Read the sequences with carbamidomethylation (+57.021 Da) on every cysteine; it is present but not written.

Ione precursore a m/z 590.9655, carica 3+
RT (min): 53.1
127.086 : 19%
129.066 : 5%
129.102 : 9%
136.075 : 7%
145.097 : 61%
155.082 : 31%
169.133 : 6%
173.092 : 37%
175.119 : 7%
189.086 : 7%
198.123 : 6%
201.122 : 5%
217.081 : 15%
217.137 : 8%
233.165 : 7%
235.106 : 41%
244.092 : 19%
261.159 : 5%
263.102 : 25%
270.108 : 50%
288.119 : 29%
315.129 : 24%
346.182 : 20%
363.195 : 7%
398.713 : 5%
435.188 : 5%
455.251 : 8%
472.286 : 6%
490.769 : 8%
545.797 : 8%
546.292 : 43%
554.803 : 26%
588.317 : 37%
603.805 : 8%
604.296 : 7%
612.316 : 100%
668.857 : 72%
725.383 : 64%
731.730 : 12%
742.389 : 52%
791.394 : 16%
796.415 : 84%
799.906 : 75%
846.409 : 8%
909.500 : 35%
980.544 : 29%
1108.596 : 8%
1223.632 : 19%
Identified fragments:
175.119: y1+ +R
346.182: y3+ +NG
588.317: y4+ +K(gg)
725.383: y5+ +H
363.195: y5++
796.415: y6+ +A
398.713: y6++
909.500: y7+ +L
455.251: y7++
980.544: y8+ +A
490.769: y8++
1108.596: y9+ +Q
554.803: y9++
1223.632: y10+ +D
612.316: y10++
668.857: y11++ +I
742.389: y12++ +F
799.906: y13++ +D
173.092: b2+ +AT
288.119: b3+ +D
435.188: b4+ +F
546.292: y9-NH3++
603.805: y10-NH3++
791.394: y13-NH3++
155.082: b2-H2O+
270.108: b3-H2O+
145.097: a2+
189.086: internal-TD-CO
217.081: internal-TD
233.165: internal-FI-CO
235.106: internal-DF-CO
244.092: internal-DQ
261.159: internal-FI
263.102: internal-DF
315.129: internal-DQA
Assignment: ATDFIDQALAHK(gg)NGR, 0.99
Chemical formula: C75H119N25O25 | Mass error: -3.5 ppm | Cleavages seen: 12 of 14 | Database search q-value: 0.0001 | From protein: Dual specificity protein phosphatase 3 (Dusp3, Q9D7X3) | Location: 105-119 | Protein's organism: Mus musculus | Residues whose order the peaks leave open: A1-T2, N13-G14

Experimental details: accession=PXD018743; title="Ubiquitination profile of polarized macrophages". Sample origin: Mus musculus. enzyme=trypsin. Instrument = Q Exactive; fragmentation = HCD.